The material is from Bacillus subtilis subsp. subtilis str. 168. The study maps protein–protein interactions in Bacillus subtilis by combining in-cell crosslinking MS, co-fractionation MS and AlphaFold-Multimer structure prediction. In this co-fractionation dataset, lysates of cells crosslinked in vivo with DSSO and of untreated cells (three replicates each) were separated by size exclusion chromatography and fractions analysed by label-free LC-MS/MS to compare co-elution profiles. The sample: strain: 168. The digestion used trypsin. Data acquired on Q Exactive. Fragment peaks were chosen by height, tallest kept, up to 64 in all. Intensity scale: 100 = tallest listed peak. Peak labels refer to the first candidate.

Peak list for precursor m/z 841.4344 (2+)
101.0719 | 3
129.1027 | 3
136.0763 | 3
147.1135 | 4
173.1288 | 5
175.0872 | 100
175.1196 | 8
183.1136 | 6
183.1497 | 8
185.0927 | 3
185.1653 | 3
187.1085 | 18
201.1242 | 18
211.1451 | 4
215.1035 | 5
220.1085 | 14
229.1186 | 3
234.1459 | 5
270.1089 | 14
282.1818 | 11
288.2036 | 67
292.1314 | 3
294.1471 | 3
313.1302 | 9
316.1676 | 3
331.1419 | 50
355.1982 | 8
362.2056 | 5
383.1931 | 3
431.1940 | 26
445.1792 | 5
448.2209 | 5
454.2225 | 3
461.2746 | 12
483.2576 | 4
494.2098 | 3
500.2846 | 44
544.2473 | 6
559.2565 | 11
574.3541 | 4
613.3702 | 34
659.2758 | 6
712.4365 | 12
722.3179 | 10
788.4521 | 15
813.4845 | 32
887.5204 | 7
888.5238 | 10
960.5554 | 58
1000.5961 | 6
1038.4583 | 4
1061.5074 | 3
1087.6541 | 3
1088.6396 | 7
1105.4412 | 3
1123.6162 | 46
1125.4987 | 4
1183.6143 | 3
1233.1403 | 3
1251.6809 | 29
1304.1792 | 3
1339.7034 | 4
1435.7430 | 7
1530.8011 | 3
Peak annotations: 175.1196 y1; 288.2036 y2; 500.2846 y4; 613.3702 y5; 712.4365 y6; 813.4845 y7; 960.5554 y8; 1123.6162 y9; 1251.6809 y10; 229.1186 b2; 431.1940 b3; 559.2565 b4; 722.3179 b5; 483.2576 y4-NH3; 1435.7430 y11-H2O; 201.1242 a2; 183.1497 LP-CO internal; 211.1451 LP internal; 292.1314 QY internal; 316.1676 IW(ox) internal; 331.1419 W(ox)Q internal; 461.2746 FTVL internal; 101.0719 imm Q; 136.0763 imm Y
Proposed sequence: DIW(ox)QYFTVLPDIR - fairly high
Modified residues: oxidation on W3; Chemical formula: C80H116N18O22; Bond coverage: 10 of 12; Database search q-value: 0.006; Species: Bacillus subtilis; Precursor neutral mass: 1680.854 Da; Order not shown by the fragments: D1-I2, P10-D11